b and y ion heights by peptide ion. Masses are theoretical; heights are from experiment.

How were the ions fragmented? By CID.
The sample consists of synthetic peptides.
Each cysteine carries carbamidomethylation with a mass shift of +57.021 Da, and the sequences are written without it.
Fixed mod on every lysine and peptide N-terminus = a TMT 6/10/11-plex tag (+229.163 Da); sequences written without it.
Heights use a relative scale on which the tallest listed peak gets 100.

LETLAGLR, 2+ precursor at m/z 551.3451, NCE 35
    175.1190 / 21 y1
    288.2030 / 2 y2
    315.7003 / 15 y6++
    343.2543 / 27 b1
    345.2245 / 5 y3
    416.2616 / 11 y4
    472.2969 / 52 b2
    529.3456 / 65 y5
    573.3445 / 25 b3
    630.3933 / 64 y6
    686.4286 / 50 b4
    757.4657 / 60 b5
    759.4359 / 62 y7
    814.4872 / 100 b6
    927.5712 / 53 b7

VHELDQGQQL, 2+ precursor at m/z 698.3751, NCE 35
    260.1605 / 3 y2
    329.2386 / 2 b1
    412.2292 / 3 b5++
    466.2975 / 4 b2
    476.2585 / 4 b6++
    504.7692 / 3 b7++
    568.7985 / 21 b8++
    573.2991 / 4 y5
    595.3401 / 6 b3
    632.8278 / 100 b9++
    688.3260 / 2 y6
    708.4242 / 7 b4
    801.4101 / 1 y7
    823.4511 / 16 b5
    930.4527 / 1 y8
    951.5097 / 11 b6
    1008.5312 / 5 b7
    1067.5116 / 2 y9
    1136.5897 / 15 b8

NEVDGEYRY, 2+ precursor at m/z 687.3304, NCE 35
    338.1823 / 21 y2
    344.2131 / 11 b1
    473.2557 / 37 b2
    501.2456 / 100 y3
    572.3242 / 25 b3
    596.7935 / 35 b8++
    687.3097 / 5 y5
    744.3726 / 7 b5
    802.3366 / 6 y6
    873.4152 / 83 b6
    901.4050 / 12 y7
    1030.4476 / 4 y8
    1036.4785 / 8 b7

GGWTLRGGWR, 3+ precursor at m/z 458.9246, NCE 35
    175.1190 / 26 y1
    287.1917 / 5 b1
    344.2131 / 18 b2
    361.1983 / 8 y2
    372.7157 / 16 y6++
    418.2197 / 13 y3
    423.2407 / 8 y7++
    450.7663 / 32 b6++
    475.2412 / 100 y4
    479.2770 / 5 b7++
    507.7878 / 39 b8++
    516.2803 / 16 y8++
    530.2924 / 42 b3
    544.7911 / 13 y9++
    600.8274 / 100 b9++
    631.3423 / 74 y5
    744.4264 / 16 y6
    1014.5682 / 3 b8

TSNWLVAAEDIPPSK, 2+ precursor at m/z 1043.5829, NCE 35
    376.2757 / 4 y1
    463.3078 / 4 y2
    532.2928 / 3 b3
    560.3605 / 11 y3
    657.4133 / 100 y4
    718.3721 / 10 b4
    770.4974 / 36 y5
    831.4562 / 20 b5
    885.5243 / 7 y6
    930.5247 / 26 b6
    1001.5618 / 16 b7
    1014.5669 / 7 y7
    1072.5989 / 10 b8
    1085.6040 / 8 y8
    1156.6411 / 15 y9
    1201.6415 / 9 b9
    1255.7096 / 8 y10
    1316.6685 / 52 b10
    1368.7936 / 4 y11
    1429.7524 / 47 b11
    1554.8729 / 2 y12

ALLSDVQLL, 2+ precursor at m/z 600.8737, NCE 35
    245.1860 / 22 y2
    373.2445 / 13 y3
    472.3130 / 9 y4
    527.3754 / 43 b3
    729.4344 / 9 b5
    828.5028 / 30 b6
    956.5614 / 100 b7

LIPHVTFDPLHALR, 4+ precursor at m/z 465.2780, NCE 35
    175.1190 / 1 y1
    248.6532 / 19 y4++
    288.2030 / 2 y2
    305.1952 / 1 y5++
    345.7286 / 5 b4++
    353.7216 / 71 y6++
    359.2401 / 13 y3
    395.2628 / 2 b5++
    411.2350 / 1 y7++
    445.7867 / 11 b6++
    456.3383 / 2 b2
    484.7693 / 4 y8++
    496.2990 / 21 y4
    500.6239 / 4 b11+++
    519.3209 / 2 b7++
    524.3030 / 1 b12+++
    535.2931 / 5 y9++
    553.3911 / 1 b3
    576.8344 / 100 b8++
    584.8273 / 2 y10++
    609.3831 / 2 y5
    625.3608 / 14 b9++
    681.9028 / 13 b10++
    706.4359 / 3 y6
    821.4628 / 1 y7